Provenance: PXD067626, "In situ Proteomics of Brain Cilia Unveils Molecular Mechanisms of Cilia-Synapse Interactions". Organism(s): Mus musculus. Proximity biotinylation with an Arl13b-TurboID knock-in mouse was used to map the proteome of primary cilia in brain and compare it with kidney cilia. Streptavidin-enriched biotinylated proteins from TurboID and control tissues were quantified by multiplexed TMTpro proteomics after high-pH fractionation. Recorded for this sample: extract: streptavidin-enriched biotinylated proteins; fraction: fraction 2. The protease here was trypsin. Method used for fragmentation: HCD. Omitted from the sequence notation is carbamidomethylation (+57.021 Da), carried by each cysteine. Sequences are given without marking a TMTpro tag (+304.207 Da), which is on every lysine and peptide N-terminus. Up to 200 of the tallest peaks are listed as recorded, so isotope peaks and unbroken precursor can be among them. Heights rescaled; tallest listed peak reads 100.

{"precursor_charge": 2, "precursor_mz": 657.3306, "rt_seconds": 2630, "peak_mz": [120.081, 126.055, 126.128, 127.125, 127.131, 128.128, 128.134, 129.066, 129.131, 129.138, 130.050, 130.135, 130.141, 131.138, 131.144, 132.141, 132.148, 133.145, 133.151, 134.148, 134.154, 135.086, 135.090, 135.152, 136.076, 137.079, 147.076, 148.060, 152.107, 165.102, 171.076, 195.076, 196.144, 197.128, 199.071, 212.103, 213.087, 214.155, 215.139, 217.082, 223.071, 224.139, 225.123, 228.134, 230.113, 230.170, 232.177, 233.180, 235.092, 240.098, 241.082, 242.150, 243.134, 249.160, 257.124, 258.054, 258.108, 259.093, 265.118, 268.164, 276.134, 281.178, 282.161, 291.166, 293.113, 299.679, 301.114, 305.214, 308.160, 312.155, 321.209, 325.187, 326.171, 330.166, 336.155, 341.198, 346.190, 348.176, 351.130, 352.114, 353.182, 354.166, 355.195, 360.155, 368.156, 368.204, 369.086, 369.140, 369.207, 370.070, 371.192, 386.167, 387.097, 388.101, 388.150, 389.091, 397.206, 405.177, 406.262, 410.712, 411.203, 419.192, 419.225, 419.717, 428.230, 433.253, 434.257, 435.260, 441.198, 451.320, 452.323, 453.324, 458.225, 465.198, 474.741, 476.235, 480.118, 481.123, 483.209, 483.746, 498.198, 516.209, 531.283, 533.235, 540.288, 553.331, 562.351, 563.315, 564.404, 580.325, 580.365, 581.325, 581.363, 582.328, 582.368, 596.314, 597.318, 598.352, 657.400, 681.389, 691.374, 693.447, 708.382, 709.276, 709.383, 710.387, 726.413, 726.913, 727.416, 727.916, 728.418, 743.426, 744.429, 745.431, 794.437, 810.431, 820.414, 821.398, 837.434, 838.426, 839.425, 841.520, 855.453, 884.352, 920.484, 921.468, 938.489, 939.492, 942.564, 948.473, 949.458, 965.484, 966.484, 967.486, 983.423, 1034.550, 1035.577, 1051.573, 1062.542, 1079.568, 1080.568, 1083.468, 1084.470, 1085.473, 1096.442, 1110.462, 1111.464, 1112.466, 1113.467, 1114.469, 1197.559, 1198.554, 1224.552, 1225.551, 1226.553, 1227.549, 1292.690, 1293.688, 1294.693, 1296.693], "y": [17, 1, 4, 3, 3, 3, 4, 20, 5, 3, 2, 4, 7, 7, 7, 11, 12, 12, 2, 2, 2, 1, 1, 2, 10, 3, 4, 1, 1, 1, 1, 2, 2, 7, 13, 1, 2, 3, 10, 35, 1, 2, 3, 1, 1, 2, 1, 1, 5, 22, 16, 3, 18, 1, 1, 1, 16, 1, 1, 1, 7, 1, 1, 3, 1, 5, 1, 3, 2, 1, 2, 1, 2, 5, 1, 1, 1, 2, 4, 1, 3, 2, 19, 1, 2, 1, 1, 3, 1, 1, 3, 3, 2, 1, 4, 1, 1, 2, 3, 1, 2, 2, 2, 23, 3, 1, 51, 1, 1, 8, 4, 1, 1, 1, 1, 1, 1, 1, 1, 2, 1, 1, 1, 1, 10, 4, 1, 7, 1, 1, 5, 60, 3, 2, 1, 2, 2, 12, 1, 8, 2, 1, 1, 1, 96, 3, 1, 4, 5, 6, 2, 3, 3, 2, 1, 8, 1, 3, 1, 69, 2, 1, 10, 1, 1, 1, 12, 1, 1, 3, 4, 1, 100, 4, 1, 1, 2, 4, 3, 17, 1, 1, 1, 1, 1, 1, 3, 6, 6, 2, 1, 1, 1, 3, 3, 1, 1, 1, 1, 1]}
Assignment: EFQEQLES, 0.99
Modifications: only the fixed ones; Molecular formula: C51[13C]7H89N11[15N]2O21; Precursor mass error: -0.4 ppm; Share of listed intensity explained: 68%; From protein: Methylcrotonoyl-CoA carboxylase subunit alpha, mitochondrial (Mccc1, Q99MR8); Protein positions: 219-226; Neutral mass: 1312.647 Da
Fragment assignments: 120.081 -> imm. F | 126.128 -> tag reporter | 127.125 -> tag reporter | 127.131 -> tag reporter | 128.128 -> tag reporter | 128.134 -> tag reporter | 129.131 -> tag reporter | 129.138 -> tag reporter | 130.135 -> tag reporter | 130.141 -> tag reporter | 131.138 -> tag reporter | 131.144 -> tag reporter | 132.141 -> tag reporter | 132.148 -> tag reporter | 133.145 -> tag reporter | 133.151 -> tag reporter | 134.148 -> tag reporter | 134.154 -> tag reporter | 135.152 -> tag reporter | 214.155 -> int(QL-CO) | 215.139 -> int(LE-CO) | 217.082 -> y2-H2O | 225.123 -> int(LE-H2O) | 230.113 -> int(QE-CO) | 235.092 -> y2 | 240.098 -> int(QE-H2O) | 242.150 -> int(QL) | 243.134 -> int(LE) | 258.108 -> int(QE) | 276.134 -> int(FQ) | 305.214 -> cleaved tag | 330.166 -> y3-H2O | 348.176 -> y3 | 353.182 -> int(EQL-H2O) | 368.156 -> int(QEQ-H2O) | 371.192 -> int(EQL) | 386.167 -> int(QEQ) | 405.177 -> int(FQE) | 406.262 -> a1 | 434.257 -> b1 | 435.260 -> b1 isotope | 458.225 -> y4-H2O | 476.235 -> y4 | 533.235 -> int(FQEQ) | 553.331 -> a2 | 563.315 -> b2-H2O | 581.325 -> b2 | 582.328 -> b2 isotope | 681.389 -> a3 | 691.374 -> b3-H2O | 709.383 -> b3 | 710.387 -> b3 isotope | 810.431 -> a4 | 820.414 -> b4-H2O | 821.398 -> b4-NH3 | 838.426 -> b4 | 839.425 -> b4 isotope | 938.489 -> a5 | 939.492 -> a5 isotope | 948.473 -> b5-H2O | 949.458 -> b5-NH3 | 966.484 -> b5 | 967.486 -> b5 isotope | 1051.573 -> a6 | 1062.542 -> b6-NH3 | 1079.568 -> b6 | 1080.568 -> b6 isotope